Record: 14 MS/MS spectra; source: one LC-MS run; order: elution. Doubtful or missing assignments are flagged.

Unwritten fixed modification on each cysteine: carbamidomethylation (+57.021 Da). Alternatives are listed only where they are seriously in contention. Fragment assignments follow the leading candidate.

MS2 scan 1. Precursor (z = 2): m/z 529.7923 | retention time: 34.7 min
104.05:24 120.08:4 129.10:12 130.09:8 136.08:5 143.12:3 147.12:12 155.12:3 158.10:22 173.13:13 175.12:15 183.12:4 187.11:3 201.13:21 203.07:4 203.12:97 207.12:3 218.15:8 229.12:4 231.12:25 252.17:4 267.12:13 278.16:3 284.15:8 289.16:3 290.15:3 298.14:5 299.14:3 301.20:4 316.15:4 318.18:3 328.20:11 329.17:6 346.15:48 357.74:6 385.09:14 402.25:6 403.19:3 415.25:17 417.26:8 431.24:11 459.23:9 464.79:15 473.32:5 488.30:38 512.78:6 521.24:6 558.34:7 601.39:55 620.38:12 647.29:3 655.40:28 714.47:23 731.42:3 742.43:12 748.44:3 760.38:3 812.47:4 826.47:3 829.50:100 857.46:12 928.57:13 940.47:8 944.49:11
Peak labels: 175.12 y1 +R, 289.16 y2 +N, 402.25 y3 +L, 558.34 y5 +GV, 655.40 y6 +P, 328.20 y6^2+, 742.43 y7 +S, 857.46 y8 +D, 944.49 y9 +S, 201.13 b2 +LS, 316.15 b3 +D, 403.19 b4 +S, 183.12 b2-18, 298.14 b3-18, 173.13 a2
Peptide candidates:
- LSDSPGVLNR isolated at M+1 - 99%
Modifications: none; Matched intensity: 18%; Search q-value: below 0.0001; Taxon: Brochothrix thermosphacta; Stretches of unproven order: G6-V7

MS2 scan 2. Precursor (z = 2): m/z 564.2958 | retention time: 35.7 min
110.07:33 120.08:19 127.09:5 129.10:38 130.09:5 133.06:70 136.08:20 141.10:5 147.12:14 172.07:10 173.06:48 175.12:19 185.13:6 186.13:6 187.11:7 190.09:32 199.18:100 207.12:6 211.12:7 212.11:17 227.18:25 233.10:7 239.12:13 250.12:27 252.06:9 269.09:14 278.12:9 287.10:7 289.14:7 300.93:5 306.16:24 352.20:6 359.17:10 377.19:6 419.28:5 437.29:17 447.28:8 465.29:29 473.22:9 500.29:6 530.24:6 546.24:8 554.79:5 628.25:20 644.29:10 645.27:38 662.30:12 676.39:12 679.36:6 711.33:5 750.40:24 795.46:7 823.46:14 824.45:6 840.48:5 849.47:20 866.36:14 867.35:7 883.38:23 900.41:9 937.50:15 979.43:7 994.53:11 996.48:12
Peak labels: 175.12 y1 +R, 679.36 y5, 750.40 y6 +A, 849.47 y7 +V, 278.12 b2 +NY, 377.19 b3 +V, 359.17 b3-18, 250.12 a2, 554.79 p-18^2+, 136.08 immonium Y
Peptide candidates:
- NYVANNIYR isolated at M+1 - 60%

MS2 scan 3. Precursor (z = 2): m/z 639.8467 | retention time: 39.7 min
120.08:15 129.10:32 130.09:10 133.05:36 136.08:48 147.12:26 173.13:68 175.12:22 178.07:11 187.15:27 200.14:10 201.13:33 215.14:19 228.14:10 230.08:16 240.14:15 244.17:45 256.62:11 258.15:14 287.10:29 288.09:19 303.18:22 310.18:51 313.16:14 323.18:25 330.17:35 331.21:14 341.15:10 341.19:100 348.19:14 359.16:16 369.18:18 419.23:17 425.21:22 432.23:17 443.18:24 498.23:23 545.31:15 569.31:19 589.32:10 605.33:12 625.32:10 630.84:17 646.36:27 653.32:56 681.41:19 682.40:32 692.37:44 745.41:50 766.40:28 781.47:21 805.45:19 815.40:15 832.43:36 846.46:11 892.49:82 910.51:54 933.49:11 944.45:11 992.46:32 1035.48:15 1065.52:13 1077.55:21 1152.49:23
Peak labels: 147.12 y1 +K, 244.17 y2 +P, 331.21 y3 +S, 569.31 y5 +TH, 682.40 y6 +L, 781.47 y7 +V, 910.51 y8 +E, 589.32 y11^2+ +D[Dehydrated]GI, 369.18 b4, 498.23 b5 +E, 129.10 y1-18, 130.09 y1-17, 692.37 b7-18, 341.19 a4, 630.84 p-18^2+
Peptide candidates:
- TD[Dehydrated]GIEVLTHSPK - 80%
- T[Dehydrated]DGIEVLTHSPK - 5%

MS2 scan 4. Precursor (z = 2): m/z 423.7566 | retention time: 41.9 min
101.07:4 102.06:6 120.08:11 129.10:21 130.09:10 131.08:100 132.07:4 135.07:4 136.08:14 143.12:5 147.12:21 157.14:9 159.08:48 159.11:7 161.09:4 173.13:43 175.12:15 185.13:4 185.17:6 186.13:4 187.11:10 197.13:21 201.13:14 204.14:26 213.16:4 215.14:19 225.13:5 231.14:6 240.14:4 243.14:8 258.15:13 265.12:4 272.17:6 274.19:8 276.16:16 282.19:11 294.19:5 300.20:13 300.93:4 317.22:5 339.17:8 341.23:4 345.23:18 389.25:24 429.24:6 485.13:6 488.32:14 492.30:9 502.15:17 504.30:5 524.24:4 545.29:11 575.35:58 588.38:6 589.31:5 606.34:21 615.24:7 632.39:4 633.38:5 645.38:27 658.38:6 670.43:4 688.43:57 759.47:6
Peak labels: 147.12 y1 +K, 276.16 y2 +E, 389.25 y3 +L, 488.32 y4 +V, 575.35 y5 +S, 688.43 y6 +L, 759.47 y7 +A, 159.08 b2 +SA, 272.17 b3 +L, 129.10 y1-18, 130.09 y1-17, 258.15 y2-18, 670.43 y6-18, 131.08 a2, 157.14 int AL-28, 159.11 int SV-28, 173.13 int LS-28, 185.13 int AL, 185.17 int VL-28, 187.11 int SV, 201.13 int LS, 213.16 int VL, 215.14 int LE-28, 225.13 int LE-18, 243.14 int LE, 282.19 int LSV-18, 300.20 int LSV, 429.24 int SVLE, 102.06 immonium E
Peptide candidates:
- SALSVLEK - 99%
Modifications: none; Error: +15.1 ppm; Matched intensity: 65%; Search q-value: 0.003; Taxon: Brochothrix thermosphacta; Stretches of unproven order: none

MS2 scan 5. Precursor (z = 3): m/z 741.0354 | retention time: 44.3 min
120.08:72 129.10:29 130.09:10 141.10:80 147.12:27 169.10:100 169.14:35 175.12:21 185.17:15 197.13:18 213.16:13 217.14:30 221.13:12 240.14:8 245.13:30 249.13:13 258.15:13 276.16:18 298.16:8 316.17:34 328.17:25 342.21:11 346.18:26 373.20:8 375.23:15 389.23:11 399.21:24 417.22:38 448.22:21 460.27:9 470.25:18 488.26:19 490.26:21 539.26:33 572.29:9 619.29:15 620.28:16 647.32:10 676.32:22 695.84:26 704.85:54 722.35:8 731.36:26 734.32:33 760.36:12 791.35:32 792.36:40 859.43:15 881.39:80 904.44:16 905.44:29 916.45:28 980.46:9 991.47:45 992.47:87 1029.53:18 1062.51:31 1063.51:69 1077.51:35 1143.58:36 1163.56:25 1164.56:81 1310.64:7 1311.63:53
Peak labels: 175.12 y1 +R, 448.22 y4 +GTD, 619.29 y6 +GN, 734.32 y7 +N[Deamidated], 881.39 y8 +F, 980.46 y9 +V, 1077.51 y10 +P, 539.26 y10^2+, 760.36 b7, 859.43 b8 +V, 916.45 b9 +G, 1029.53 b10 +L, 1143.58 b11 +N, 572.29 b11^2+, 722.35 y14-17^2+, 120.08 immonium F
Peptide candidates:
- KLSDSDNVGLNPVFN[Deamidated]GNGTDR isolated at M+1 - 60%
- KLSDSDNVGLNPVFNGN[Deamidated]GTDR isolated at M+1 - 25%
Taxon: Brochothrix thermosphacta

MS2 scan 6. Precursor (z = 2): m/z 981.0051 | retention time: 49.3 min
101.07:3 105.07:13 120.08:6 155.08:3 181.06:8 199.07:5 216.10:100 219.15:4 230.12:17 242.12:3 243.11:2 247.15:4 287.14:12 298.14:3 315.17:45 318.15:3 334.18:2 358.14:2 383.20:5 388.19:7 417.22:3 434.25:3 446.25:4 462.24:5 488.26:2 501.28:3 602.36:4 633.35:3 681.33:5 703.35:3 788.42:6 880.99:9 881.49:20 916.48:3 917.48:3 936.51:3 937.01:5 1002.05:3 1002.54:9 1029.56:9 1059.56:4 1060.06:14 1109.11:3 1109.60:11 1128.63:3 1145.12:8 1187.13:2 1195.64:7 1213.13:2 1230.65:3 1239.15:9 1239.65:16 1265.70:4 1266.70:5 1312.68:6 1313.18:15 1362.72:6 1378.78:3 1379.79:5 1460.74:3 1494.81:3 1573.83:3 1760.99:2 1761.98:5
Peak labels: 230.12 y2 +PN, 287.14 y3 +G, 388.19 y4 +T, 501.28 y5 +L, 681.33 b13^2+, 1460.74 b14 +V, 1573.83 b15 +L
Peptide candidates:
- RAATAANYEGLNEVLTGPN - 75%

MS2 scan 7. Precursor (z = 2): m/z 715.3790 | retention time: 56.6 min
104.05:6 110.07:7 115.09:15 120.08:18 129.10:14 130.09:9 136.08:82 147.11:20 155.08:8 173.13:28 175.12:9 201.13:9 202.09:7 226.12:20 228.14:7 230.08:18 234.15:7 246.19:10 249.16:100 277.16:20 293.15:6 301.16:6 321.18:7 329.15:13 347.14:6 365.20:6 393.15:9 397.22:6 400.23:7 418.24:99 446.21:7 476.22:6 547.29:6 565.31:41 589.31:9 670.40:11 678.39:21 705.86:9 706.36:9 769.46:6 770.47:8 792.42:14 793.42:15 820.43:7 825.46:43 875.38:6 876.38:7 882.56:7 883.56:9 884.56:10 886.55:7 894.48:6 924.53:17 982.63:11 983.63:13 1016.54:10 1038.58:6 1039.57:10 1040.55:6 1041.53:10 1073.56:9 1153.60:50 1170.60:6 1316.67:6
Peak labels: 147.11 y1 +K, 234.15 y2 +S, 321.18 y3 +S, 418.24 y4 +P, 565.31 y5 +F, 678.39 y6 +L, 825.46 y7 +F, 924.53 y8 +V, 1038.58 y9 +N, 1153.60 y10 +N[Deamidated], 1316.67 y11 +Y, 277.16 b2 +LY, 129.10 y1-18, 130.09 y1-17, 400.23 y4-18, 547.29 y5-18, 249.16 a2, 202.09 int N[Deamidated]N-28, 230.08 int N[Deamidated]N, 329.15 int N[Deamidated]NV, 393.15 int YN[Deamidated]N, 476.22 int N[Deamidated]NVF, 120.08 immonium F, 136.08 immonium Y
Peptide candidates:
- LYN[Deamidated]NVFLFPSSK - 65%
- LYNN[Deamidated]VFLFPSSK - 30%
Taxon: Brochothrix thermosphacta

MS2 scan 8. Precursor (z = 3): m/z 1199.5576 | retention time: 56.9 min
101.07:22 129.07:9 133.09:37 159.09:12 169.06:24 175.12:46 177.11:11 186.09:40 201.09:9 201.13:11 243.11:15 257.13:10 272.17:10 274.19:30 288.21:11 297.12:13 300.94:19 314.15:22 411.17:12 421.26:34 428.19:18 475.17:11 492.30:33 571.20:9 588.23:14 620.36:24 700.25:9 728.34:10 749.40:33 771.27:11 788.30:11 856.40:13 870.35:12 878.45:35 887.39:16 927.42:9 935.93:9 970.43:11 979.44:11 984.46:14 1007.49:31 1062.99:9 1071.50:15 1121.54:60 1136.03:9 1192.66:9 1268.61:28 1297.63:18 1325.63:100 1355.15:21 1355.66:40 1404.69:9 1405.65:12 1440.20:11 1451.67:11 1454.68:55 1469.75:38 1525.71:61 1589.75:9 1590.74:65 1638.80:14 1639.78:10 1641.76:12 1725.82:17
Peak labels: 175.12 y1 +R, 274.19 y2 +V, 421.26 y3 +F, 492.30 y4 +A, 620.36 y5 +Q, 749.40 y6 +E, 878.45 y7 +E, 1007.49 y8 +E, 1121.54 y9 +N, 1268.61 y10 +F, 1325.63 y11 +G, 1454.68 y12 +E, 1525.71 y13 +A, 1638.80 y14 +L, 1725.82 y15 +S, 1297.63 y23^2+, 1355.15 y24^2+ +D, 1404.69 y25^2+ +V, 1440.20 y26^2+ +A, 1641.76 y29^2+ +NCE, 186.09 b2 +GQ, 314.15 b3 +Q, 428.19 b4 +N, 588.23 b5 +C, 788.30 b7 +EA, 887.39 b8 +V, 935.93 b17^2+, 979.44 b18^2+ +S, 1071.50 b20^2+ +LA, 1136.03 b21^2+ +E, 169.06 b2-17, 297.12 b3-17, 411.17 b4-17, 571.20 b5-17, 700.25 b6-17, 771.27 b7-17, 870.35 b8-17, 927.42 b17-17^2+, 970.43 b18-18^2+, 1062.99 b20-17^2+, 129.07 int GA, 201.09 int EA, 201.13 int SL, 243.11 int QN, 257.13 int QQ, 272.17 int SLA, 475.17 int NCEA, 101.07 immonium Q, 1355.66 y24^2+ 13C
Peptide candidates:
- GQQNCEAVDAHLGAYQQSLAEGFNEEEQAFVR isolated at M+1 - 99%
Modifications: only the fixed ones; Matched intensity: 79%; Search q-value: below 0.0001; Taxon: Brochothrix thermosphacta; Stretches of unproven order: G1-Q2, A10-Q17

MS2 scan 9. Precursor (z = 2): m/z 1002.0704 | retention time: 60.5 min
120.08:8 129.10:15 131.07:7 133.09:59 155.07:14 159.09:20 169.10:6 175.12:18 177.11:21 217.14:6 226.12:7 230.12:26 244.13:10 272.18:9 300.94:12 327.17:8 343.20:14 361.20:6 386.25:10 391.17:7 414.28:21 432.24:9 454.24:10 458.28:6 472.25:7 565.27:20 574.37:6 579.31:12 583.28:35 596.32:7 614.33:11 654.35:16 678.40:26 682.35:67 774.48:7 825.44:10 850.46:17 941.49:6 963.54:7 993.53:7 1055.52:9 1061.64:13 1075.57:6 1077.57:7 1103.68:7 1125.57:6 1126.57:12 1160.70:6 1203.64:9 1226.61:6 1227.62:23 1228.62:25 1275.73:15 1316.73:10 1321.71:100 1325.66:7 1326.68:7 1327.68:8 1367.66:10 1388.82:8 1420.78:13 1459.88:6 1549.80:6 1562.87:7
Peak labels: 574.37 y5, 774.48 y7 +TV, 1061.64 y10 +STV, 1160.70 y11 +V, 1275.73 y12 +D, 1388.82 y13 +I, 230.12 b2 +TQ, 343.20 b3 +L, 614.33 b6 +AEA, 941.49 b9 +IDV, 129.10 y1-18, 596.32 b6-18
Peptide candidates:
- TQLAEAIDVSTVTVNTLVK isolated at M+1 - 90%
Modifications: none; Matched intensity: 15%; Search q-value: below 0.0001; Stretches of unproven order: T1-Q2, A4-A6, S10-V12, T13-V14, N15-K19

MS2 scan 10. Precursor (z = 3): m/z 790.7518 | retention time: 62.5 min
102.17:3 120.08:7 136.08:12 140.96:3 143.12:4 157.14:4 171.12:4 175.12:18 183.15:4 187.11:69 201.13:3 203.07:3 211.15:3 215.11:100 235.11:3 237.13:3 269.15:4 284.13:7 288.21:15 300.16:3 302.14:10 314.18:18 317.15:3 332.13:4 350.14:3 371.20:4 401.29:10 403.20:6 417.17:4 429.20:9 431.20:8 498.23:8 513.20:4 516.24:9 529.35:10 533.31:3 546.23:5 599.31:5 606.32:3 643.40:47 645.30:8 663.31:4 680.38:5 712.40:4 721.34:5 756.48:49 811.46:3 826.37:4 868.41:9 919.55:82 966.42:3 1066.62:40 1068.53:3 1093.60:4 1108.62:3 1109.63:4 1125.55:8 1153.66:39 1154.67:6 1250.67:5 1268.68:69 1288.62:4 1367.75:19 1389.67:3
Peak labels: 606.32 y5, 721.34 y6 +D, 868.41 y7 +F, 1068.53 y9 +SL, 1125.55 y10 +G, 1288.62 y11 +Y, 1389.67 y12 +T, 211.15 b2 +PI, 599.31 b6, 712.40 b7 +I, 811.46 b8 +V, 183.15 a2, 120.08 immonium F, 136.08 immonium Y
Peptide candidates:
- PIVSSDIVGITYGSLFDETQTK - 90%
Modifications: none; Error: +14.1 ppm; Matched intensity: 9%; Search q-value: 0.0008; Stretches of unproven order: P1-I2, V3-D6, G9-I10, S14-L15, E18-K22

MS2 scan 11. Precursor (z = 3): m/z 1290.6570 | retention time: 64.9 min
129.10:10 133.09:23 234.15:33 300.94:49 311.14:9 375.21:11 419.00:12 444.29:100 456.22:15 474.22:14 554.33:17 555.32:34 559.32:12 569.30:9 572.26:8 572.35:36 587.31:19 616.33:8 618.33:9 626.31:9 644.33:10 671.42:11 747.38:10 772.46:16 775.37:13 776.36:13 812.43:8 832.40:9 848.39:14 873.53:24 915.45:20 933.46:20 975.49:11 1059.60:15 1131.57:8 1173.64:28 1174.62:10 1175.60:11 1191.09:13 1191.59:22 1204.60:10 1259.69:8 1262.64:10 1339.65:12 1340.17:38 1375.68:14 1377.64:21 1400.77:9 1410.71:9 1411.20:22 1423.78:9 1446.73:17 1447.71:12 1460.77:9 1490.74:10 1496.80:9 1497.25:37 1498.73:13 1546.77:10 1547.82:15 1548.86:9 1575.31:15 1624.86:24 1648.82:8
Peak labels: 234.15 y2 +SK, 444.29 y4 +PI, 572.35 y5 +Q, 671.42 y6 +V, 772.46 y7 +T, 1059.60 y9 +WT, 1173.64 y10 +N, 1400.77 y12 +NL, 1547.82 y13 +F, 474.22 b5, 587.31 b6 +I, 644.33 b7 +G, 775.37 b8 +M, 832.40 b9 +G, 933.46 b10 +T, 129.10 y1-18, 554.33 y5-18, 555.32 y5-17, 456.22 b5-18, 569.30 b6-18, 626.31 b7-18, 915.45 b10-18, 559.32 a6, 747.38 a8, 375.21 int FNL, 776.36 b8 13C
Peptide candidates:
- SDITGIGMGTPGSINYTDGTVVNAFNLNWTTVQPISK isolated at M+1 - 45%
- SDITGIGMGTPGSIN[Deamidated]YTDGTVVNAFNLNWTTVQPISK - 25%
- SDITGIGMGTPGSINYTDGTVVN[Deamidated]AFNLNWTTVQPISK - 20%
Taxon: Brochothrix thermosphacta

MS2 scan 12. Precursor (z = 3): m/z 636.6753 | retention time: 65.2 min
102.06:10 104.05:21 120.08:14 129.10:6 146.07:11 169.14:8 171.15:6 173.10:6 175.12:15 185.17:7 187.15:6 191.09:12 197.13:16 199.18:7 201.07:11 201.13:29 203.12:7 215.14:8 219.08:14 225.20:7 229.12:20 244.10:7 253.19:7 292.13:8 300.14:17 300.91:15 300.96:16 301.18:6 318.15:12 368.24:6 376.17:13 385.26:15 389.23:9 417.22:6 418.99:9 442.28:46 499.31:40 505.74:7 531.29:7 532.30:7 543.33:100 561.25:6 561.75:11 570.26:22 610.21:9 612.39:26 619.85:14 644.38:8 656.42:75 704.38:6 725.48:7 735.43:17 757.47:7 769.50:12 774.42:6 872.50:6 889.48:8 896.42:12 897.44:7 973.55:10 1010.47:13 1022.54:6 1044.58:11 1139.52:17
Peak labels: 175.12 y1 +R, 385.26 y3 +PL, 442.28 y4 +G, 543.33 y5 +T, 656.42 y6 +I, 769.50 y7 +I, 219.08 b2 +MS, 318.15 b3 +V, 417.22 b4 +V, 896.42 b8, 1010.47 b9 +N, 1139.52 b10 +E, 368.24 y3-17, 201.07 b2-18, 300.14 b3-18, 191.09 a2, 389.23 a4, 187.15 int IT-28, 197.13 int IT-18, 215.14 int IT, 244.10 int NE, 102.06 immonium E, 104.05 immonium M
Peptide candidates:
- MSVVINDLNEIITGPLR plus an aluminium ion in place of three protons (+23.958 Da), site not determined - 90%
Taxon: Brochothrix thermosphacta

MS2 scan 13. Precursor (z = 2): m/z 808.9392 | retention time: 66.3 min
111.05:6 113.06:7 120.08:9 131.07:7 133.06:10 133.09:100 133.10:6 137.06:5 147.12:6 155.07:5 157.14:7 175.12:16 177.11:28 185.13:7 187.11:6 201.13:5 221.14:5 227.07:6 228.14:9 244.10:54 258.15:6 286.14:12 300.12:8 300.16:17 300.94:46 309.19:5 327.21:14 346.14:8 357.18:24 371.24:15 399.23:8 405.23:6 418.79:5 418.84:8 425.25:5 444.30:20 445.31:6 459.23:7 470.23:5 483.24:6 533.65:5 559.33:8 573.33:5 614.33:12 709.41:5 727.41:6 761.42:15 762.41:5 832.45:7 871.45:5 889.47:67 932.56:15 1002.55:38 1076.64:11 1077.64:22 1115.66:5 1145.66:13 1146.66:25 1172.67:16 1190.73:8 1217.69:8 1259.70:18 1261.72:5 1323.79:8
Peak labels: 175.12 y1 +R, 444.30 y4 +GVI, 559.33 y5 +D, 832.45 y8 +AMA, 889.47 y9 +G, 1002.55 y10 +L, 1172.67 y12 +GL, 1259.70 y13 +S, 244.10 b2 +DQ, 357.18 b3 +L, 727.41 b7, 871.45 y9-18, 227.07 b2-17, 258.15 int LSG, 371.24 int LSGL
Peptide candidates:
- DQLSGLLGAMADGVIR isolated at M+1 - 99%
Modifications: none; Matched intensity: 35%; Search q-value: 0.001; Stretches of unproven order: D1-Q2, G5-L6, A9-A11, G13-I15

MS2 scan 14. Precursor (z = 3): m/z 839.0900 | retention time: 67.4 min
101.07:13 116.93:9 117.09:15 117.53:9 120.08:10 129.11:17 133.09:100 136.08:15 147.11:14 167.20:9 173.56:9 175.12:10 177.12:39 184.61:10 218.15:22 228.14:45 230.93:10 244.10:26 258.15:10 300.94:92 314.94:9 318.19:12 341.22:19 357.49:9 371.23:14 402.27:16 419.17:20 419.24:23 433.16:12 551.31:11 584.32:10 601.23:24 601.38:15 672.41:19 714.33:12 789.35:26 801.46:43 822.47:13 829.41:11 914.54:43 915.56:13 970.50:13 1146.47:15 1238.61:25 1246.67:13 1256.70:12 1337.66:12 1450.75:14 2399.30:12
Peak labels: 147.11 y1 +K, 218.15 y2 +A, 402.27 y4 +AI, 601.38 y6 +AQ, 672.41 y7 +A, 801.46 y8 +E, 914.54 y9 +I, 1256.70 y12 +QDV, 244.10 b2 +NE, 601.23 b5 +NNE, 714.33 b6 +I, 1146.47 b10, 129.11 y1-18, 433.16 int TTDD, 101.07 immonium Q
Peptide candidates:
- NENNEITTDDIQDVIEAAQAIAK - 90%
Modifications: none; Error: +15.7 ppm; Matched intensity: 31%; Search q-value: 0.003; Taxon: Brochothrix thermosphacta; Stretches of unproven order: N1-E2, N3-E5, T7-D10, Q12-V14, A18-Q19, A20-I21

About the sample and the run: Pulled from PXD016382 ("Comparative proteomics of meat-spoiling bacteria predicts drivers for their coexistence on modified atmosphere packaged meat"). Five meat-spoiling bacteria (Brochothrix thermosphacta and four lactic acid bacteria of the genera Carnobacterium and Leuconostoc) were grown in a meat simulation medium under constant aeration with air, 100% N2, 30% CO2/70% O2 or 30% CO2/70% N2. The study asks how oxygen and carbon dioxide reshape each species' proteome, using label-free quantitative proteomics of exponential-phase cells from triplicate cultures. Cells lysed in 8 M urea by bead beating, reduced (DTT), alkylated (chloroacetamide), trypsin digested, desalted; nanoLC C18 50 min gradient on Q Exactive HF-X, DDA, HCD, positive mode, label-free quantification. Conditions of this sample: material: bacterial cells; medium: meat simulation medium; time: exponential growth phase. The digest was prepared with trypsin. Instrument: Q Exactive HF-X (fragmentation by HCD).